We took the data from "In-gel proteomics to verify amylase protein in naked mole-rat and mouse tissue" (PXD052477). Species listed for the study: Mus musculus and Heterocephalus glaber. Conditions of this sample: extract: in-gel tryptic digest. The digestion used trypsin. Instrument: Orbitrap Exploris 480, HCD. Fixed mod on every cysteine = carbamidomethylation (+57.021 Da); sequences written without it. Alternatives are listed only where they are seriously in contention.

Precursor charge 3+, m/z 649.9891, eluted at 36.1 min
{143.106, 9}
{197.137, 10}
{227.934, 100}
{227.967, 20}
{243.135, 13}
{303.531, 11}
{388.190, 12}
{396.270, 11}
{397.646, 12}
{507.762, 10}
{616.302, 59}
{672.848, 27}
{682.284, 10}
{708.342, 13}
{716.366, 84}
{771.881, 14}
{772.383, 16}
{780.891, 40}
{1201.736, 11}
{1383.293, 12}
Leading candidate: (pyro)-QYLESLGEEQRKEAER
How sure: fairly confident
Molecular formula: C82H130N24O31 | Explained intensity: 54% | Cleavages seen: 4 of 15 | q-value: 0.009 | Measured neutral mass: 1946.945 Da | Stretches of unproven order: Q1-L3, G7-R16
Fragment annotation:
y10²⁺ 616.30
y11²⁺ 672.85
y12²⁺ 716.37
y13²⁺ 780.89
b3 388.19
y13-H2O²⁺ 771.88
y13-NH3²⁺ 772.38
int. LE 243.14